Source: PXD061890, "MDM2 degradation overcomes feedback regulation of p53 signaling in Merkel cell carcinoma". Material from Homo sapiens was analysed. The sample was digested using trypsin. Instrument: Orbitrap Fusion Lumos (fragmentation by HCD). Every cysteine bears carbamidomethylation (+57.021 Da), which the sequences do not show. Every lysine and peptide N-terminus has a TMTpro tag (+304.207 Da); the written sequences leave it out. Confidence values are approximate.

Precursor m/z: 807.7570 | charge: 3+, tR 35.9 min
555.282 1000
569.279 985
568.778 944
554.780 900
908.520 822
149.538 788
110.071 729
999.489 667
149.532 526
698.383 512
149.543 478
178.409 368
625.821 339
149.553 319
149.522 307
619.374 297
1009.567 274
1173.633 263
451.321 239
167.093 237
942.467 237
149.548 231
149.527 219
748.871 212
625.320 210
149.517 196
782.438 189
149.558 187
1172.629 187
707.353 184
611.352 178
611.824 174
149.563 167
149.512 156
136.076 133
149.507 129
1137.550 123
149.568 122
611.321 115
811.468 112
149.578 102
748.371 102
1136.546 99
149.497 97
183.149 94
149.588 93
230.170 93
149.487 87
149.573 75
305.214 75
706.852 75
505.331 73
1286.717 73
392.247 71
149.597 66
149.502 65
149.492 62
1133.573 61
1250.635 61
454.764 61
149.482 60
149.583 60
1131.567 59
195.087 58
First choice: SLNYCGHIYTPISCK
Estimated confidence: very high, 99%
Precursor error: +0.6 ppm | Matched intensity: 47% | Bond coverage: 14 of 14 | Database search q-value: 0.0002 | Organism: Homo sapiens | Neutral mass: 2420.249 Da | Order taken from the database: none
Fragment assignments: 451.321 -> y1 +K, 611.352 -> y2 +C, 698.383 -> y3 +S, 811.468 -> y4 +I, 908.520 -> y5 +P, 454.764 -> y5^2, 1009.567 -> y6 +T, 1172.629 -> y7 +Y, 392.247 -> b1 +S, 505.331 -> b2 +L, 619.374 -> b3 +N, 782.438 -> b4 +Y, 942.467 -> b5 +C, 999.489 -> b6 +G, 1136.546 -> b7 +H, 568.778 -> b7^2, 625.320 -> b8^2 +I, 706.852 -> b9^2 +Y, 748.371 -> b10-18^2, 110.071 -> H immonium, 136.076 -> Y immonium, 305.214 -> cleaved tag, 569.279 -> b7^2 13C, 1137.550 -> b7 13C, 1173.633 -> y7 13C